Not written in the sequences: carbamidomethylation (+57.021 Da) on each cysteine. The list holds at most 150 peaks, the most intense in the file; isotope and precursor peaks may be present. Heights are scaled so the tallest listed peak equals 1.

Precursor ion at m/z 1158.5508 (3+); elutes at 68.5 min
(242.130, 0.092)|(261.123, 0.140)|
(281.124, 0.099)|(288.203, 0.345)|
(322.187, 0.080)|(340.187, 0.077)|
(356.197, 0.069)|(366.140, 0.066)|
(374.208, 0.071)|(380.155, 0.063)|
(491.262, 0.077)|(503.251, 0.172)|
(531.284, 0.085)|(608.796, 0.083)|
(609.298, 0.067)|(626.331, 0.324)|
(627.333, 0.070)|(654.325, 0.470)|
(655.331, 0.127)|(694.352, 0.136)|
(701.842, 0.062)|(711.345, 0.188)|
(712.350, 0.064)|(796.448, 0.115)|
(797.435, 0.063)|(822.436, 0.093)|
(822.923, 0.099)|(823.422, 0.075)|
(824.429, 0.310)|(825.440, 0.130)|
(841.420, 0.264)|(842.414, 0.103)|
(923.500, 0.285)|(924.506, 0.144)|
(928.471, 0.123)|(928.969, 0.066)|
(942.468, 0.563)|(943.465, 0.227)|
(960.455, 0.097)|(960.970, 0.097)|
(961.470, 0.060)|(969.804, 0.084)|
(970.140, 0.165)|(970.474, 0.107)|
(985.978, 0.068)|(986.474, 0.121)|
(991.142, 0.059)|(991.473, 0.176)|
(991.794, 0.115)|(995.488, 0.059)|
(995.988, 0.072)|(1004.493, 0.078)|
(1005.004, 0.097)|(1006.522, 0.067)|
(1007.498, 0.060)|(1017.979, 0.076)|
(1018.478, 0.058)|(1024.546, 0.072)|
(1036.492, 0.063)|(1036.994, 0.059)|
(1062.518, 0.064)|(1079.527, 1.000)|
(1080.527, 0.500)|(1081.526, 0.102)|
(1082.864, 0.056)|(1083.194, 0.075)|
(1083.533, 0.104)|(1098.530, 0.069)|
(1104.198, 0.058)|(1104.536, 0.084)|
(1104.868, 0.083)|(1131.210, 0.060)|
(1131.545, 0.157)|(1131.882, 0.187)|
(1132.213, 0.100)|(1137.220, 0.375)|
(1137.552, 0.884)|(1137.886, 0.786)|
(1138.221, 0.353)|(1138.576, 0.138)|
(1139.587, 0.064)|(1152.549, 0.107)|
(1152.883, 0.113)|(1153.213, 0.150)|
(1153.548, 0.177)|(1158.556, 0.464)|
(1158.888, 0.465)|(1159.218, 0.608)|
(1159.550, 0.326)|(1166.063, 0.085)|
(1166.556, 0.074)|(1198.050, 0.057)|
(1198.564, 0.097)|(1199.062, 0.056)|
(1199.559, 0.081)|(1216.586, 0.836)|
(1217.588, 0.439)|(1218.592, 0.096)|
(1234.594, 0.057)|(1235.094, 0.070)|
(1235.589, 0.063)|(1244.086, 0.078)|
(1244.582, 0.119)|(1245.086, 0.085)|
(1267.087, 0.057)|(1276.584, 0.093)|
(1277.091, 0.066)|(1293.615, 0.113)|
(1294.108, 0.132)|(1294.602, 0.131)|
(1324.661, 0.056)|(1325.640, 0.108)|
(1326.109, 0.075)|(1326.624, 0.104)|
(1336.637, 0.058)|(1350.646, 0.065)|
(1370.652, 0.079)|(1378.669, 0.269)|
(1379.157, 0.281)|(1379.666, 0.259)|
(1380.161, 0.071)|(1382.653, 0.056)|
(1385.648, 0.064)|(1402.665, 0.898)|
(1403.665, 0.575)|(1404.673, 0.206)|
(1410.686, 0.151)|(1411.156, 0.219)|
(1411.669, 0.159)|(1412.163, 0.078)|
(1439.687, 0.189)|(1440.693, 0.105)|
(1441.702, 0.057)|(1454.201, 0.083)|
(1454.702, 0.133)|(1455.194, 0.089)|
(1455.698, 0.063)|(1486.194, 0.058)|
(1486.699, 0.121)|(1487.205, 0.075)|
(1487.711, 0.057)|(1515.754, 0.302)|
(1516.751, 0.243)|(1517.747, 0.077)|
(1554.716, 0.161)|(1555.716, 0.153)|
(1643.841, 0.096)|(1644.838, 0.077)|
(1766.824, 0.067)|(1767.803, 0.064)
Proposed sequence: unknown
Measured neutral mass: 3472.631 Da

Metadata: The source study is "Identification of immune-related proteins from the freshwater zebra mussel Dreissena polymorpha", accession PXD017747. Material from Dreissena polymorpha was analysed. Protein digestion was performed with trypsin. Instrument for these spectra: Q Exactive HF.